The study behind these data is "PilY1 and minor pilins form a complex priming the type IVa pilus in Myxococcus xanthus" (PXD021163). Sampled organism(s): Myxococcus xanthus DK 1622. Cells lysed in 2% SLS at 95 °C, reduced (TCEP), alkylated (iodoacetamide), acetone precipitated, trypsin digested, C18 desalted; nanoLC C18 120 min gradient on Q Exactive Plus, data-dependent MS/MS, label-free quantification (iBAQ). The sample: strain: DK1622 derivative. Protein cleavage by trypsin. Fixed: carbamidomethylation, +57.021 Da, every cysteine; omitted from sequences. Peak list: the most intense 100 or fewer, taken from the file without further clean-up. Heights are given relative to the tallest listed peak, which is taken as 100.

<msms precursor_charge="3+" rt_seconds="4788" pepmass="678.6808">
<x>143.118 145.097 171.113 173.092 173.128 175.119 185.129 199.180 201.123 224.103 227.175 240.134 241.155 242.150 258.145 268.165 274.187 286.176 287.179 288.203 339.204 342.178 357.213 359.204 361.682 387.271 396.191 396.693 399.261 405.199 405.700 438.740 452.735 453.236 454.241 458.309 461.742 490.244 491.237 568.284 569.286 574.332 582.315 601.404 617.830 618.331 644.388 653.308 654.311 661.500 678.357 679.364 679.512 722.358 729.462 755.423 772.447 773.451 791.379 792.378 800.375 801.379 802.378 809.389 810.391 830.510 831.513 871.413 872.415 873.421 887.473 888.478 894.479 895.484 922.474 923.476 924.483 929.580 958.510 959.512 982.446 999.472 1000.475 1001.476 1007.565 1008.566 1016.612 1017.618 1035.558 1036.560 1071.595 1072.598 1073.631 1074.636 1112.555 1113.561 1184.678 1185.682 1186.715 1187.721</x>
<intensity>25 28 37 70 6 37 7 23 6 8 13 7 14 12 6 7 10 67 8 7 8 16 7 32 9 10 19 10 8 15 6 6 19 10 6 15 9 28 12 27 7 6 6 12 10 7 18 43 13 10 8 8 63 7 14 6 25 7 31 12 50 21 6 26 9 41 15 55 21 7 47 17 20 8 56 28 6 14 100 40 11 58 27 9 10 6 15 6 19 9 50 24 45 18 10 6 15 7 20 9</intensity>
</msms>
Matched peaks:
  175.119 y1 +R
  359.204 y3 +PS
  490.244 y4 +M
  653.308 y5 +Y
  800.375 y6 +F
  871.413 y7 +A
  999.472 y8 +Q
  1112.555 y9 +I
  568.284 b5
  722.358 b7 +PG
  361.682 b7(2+)
  809.389 b8 +S
  405.199 b8(2+)
  922.474 b9 +L
  461.742 b9(2+)
  1035.558 b10 +I
  582.315 b11(2+) +Q
  617.830 b12(2+) +A
  342.178 y3-NH3
  982.446 y8-NH3
  491.237 y8-H2O(2+)
  791.379 b8-H2O
  396.191 b8-H2O(2+)
  452.735 b9-H2O(2+)
  894.479 a9
  1007.565 a10
  240.134 internal GSL-H2O
  258.145 internal GSL
  396.693 b8-H2O(2+) 13C
  405.700 b8(2+) 13C
  453.236 b9-H2O(2+) 13C
  569.286 b5 13C
  618.331 b12(2+) 13C
  654.311 y5 13C
  792.378 b8-H2O 13C
  801.379 y6 13C
  802.378 y6 13C2
  810.391 b8 13C
  872.415 y7 13C
  873.421 y7 13C2
  895.484 a9 13C
  923.476 b9 13C
  924.483 b9 13C2
  1000.475 y8 13C
  1001.476 y8 13C2
  1008.566 a10 13C
  1036.560 b10 13C
  1113.561 y9 13C
Best hit: ARPENPGSLIQAFYMPSR, very strong
Molecular formula: C90H140N26O26S | Monoisotopic mass: 2033.0153 Da | Precursor mass error: +2.6 ppm | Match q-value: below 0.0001 | From protein: Glutamine-dependent NAD(+) synthetase (nadE, Q1CXA5) | Residues: 375-392 | Protein's organism: Myxococcus xanthus | Order not fixed by the main ion series: A1-N5, P6-G7, P16-S17
Probable co-eluting peptide: TALLADQWALVR [z=2] - b2 173.092, y2 274.187, b3 286.176, y3 387.271, b4 399.261, y4 458.309, y5 644.388, y6 772.447, y7 887.473, y8 958.510, y9 1071.595, y10 1184.678